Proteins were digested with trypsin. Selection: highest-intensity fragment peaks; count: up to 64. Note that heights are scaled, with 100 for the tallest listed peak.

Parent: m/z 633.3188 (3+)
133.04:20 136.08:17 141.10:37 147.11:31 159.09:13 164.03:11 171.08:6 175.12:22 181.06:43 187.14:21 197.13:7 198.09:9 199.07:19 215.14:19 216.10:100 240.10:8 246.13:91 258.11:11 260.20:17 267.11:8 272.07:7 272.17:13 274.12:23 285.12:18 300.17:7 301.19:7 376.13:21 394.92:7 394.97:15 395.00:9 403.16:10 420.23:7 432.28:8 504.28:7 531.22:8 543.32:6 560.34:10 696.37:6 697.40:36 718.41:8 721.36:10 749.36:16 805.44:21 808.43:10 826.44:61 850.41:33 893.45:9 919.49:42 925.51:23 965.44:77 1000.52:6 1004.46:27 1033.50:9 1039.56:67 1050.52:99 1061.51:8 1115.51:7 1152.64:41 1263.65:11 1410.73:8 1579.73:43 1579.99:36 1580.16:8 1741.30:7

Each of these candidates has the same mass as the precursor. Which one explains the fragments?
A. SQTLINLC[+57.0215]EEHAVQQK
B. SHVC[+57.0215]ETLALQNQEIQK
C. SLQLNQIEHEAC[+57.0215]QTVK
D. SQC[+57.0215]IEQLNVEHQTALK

Best fit: D
Tally of matched b and y ions: 4 for A, 1 for B, 2 for C and 11 for D.

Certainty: almost certain
Peak identities:
- 133.04: immonium C(cam)
- 147.11: y(1)
- 198.09: b(2)-H2O
- 199.07: b(2)-NH3
- 216.10: b(2)
- 260.20: y(2)
- 376.13: b(3)
- 403.16: internal-C[+57.0215]IE
- 432.28: y(4)
- 531.22: internal-QC[+57.0215]IE
- 543.32: y(5)-NH3
- 560.34: y(5)
- 696.37: y(12)-H2O^2+
- 697.40: y(6)
- 808.43: y(7)-H2O
- 826.44: y(7)
- 925.51: y(8)
- 1039.56: y(9)
- 1152.64: y(10)